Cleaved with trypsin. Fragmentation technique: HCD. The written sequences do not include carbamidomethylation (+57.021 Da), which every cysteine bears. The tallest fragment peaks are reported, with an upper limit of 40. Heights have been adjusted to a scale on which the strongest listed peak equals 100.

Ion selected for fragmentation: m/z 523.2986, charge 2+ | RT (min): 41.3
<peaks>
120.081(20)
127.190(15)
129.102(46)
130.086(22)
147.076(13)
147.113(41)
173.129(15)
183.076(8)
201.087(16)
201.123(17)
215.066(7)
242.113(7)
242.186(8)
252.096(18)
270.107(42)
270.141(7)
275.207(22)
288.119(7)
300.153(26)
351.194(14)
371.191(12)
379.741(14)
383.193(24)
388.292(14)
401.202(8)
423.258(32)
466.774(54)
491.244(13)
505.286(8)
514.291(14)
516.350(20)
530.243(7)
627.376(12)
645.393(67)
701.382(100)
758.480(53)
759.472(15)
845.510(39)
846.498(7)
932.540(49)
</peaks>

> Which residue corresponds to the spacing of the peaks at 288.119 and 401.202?
The difference is 113.083, which corresponds to leucine or isoleucine (L/I), residue mass 113.084.

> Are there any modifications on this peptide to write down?
Yes; acetylation on the N-terminus.

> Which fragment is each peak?
- 129.102: y1-H2O
- 130.086: y1-NH3
- 147.113: y1
- 173.129: internal SL-CO
- 183.076: b2-H2O
- 201.087: b2
- 201.123: internal SL
- 242.186: internal LK
- 270.107: b3-H2O
- 275.207: y2
- 288.119: b3
- 371.191: internal LEQ
- 379.741: y6++
- 383.193: b4-H2O
- 388.292: y3
- 401.202: b4
- 423.258: y7++
- 466.774: y8++
- 514.291: prec-H2O++
- 516.350: y4
- 530.243: b5
- 627.376: y5-H2O
- 645.393: y5
- 758.480: y6
- 845.510: y7
- 932.540: y8

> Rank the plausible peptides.
1. [Acetyl]-ASSLEQLKK (confidence 99%)

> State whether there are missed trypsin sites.
1 missed, following K8.

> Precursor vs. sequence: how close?
Theory gives m/z 523.2980; the error is then +1.1 ppm.

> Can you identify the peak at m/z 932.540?
Peak m/z 932.540 -> y8: the last 8 residues (SSLEQLKK), charge 1+.

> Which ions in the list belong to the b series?
b2, b3, b4 and b5.